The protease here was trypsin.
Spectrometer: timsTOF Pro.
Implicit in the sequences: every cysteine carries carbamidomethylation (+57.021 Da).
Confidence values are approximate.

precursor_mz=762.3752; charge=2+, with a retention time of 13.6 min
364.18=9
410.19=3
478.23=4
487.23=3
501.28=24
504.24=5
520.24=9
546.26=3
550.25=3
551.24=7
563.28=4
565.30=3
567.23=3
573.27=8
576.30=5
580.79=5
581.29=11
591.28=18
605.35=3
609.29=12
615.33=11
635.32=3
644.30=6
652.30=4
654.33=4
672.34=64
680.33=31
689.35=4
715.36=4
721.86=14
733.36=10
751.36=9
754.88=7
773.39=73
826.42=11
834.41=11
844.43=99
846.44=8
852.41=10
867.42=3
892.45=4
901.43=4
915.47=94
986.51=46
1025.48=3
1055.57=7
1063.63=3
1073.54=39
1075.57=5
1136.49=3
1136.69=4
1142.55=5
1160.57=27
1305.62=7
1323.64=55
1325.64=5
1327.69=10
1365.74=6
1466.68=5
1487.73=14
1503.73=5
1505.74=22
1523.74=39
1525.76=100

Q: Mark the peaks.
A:
ion	m/z
b3	364.18
y5	501.28
b5-H2O	520.24
y13^2	580.79
b6-H2O	591.28
b6	609.29
y6	615.33
y7-H2O	654.33
y7	672.34
b7	680.33
b8-H2O	733.36
b8	751.36
y8	773.39
y9-H2O	826.42
b9-H2O	834.41
y9	844.43
b9	852.41
y10	915.47
y11	986.51
y12	1073.54
y13-H2O	1142.55
y13	1160.57
y14-H2O	1305.62
y14	1323.64
prec	1523.74

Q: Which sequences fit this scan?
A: SIYSSAAATGNPSAAR
Confidence: high
Runners-up: none in contention

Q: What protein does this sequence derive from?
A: Uncharacterized protein (L914_13336, W2MZG4), residues 1496 to 1511 (not unique: other genes encoding it, 3).